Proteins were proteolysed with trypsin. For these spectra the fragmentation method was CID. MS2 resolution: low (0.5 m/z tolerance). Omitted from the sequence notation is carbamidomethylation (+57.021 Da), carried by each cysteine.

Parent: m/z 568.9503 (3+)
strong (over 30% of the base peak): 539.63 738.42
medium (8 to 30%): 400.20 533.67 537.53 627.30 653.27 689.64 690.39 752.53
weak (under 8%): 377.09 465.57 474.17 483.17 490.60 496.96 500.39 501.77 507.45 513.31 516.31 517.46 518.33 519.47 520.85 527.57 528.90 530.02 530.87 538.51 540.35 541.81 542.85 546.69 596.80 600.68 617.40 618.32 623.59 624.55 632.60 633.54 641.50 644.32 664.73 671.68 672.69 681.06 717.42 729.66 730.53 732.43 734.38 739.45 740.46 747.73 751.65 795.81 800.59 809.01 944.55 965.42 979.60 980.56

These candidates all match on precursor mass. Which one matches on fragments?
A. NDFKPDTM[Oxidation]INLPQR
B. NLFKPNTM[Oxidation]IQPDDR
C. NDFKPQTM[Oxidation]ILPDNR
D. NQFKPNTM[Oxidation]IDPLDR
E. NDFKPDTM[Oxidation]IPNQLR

NDFKPDTM[Oxidation]INLPQR, option A. Matched fragment ions of the b and y series: 15 for A, 5 for B, 7 for C, 4 for D and 12 for E.

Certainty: very strong
Ions assigned: 377.09 = b3+ | 400.20 = y3+ | 483.17 = b8++ | 513.31 = y4+ | 539.63 = b9++ | 596.80 = b10++ | 627.30 = y5+ | 653.27 = b11++ | 738.42 = y12++ | 740.46 = y6+ | 965.42 = b8+